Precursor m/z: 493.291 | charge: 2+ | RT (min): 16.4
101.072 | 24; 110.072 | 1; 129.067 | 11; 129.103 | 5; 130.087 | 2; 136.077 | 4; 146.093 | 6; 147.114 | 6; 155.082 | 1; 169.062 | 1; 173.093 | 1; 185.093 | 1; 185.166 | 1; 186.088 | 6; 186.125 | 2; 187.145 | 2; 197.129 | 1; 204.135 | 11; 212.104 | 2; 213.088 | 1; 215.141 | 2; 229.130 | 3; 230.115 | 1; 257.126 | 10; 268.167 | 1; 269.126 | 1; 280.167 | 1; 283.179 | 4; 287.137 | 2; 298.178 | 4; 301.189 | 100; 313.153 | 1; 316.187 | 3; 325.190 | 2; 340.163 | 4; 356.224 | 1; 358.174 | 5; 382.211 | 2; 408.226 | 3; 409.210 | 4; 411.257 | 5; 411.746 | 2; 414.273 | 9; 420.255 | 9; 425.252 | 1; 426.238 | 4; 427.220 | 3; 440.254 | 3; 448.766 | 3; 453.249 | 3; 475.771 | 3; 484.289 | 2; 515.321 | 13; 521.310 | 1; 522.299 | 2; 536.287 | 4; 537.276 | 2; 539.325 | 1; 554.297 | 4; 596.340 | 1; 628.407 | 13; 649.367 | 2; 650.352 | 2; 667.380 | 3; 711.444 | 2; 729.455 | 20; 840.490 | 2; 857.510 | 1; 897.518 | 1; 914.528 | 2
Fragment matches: 147.114 = y1, 204.135 = y2, 301.189 = y3, 414.273 = y4, 515.321 = y5, 628.407 = y6, 729.455 = y7, 857.510 = y8, 914.528 = y9, 129.067 = b2, 257.126 = b3, 358.174 = b4, 129.103 = y1-H2O, 130.087 = y1-NH3, 186.125 = y2-H2O, 283.179 = y3-H2O, 711.444 = y7-H2O, 356.224 = y7-H2O++, 840.490 = y8-NH3, 420.255 = y8-H2O++, 897.518 = y9-NH3, 448.766 = y9-H2O++, 340.163 = b4-H2O, 453.249 = b5-H2O, 554.297 = b6-H2O, 667.380 = b7-H2O, 101.072 = a2, 229.130 = a3, 484.289 = parent-H2O++, 155.082 = internal PG, 186.088 = internal GQ, 187.145 = internal TL-CO, 197.129 = internal TL-H2O, 212.104 = internal QT-H2O, 215.141 = internal TL, 230.115 = internal QT, 268.167 = internal IPG, 269.126 = internal GQT-H2O, 287.137 = internal GQT, 298.178 = internal TLT-H2O, 316.187 = internal TLT
Proposed peptide: AGQTLTIPGK 0.99
Mods: none
Calculated mass: 984.5604 Da
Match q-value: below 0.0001
Protein match: Peptidoglycan-binding protein (C3Y92_01595, A0A4P6HG23)
Residues whose order the peaks leave open: none

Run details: The sample: material: cells; genotype: wild type; treatment: electron donor: ethanol; dose: 20 mM; medium: sulfate basal medium with cobalt and vitamin B12; time: mid-exponential phase. Cleavage enzyme: trypsin. Fragmentation by HCD; spectra measured on Orbitrap Exploris 480.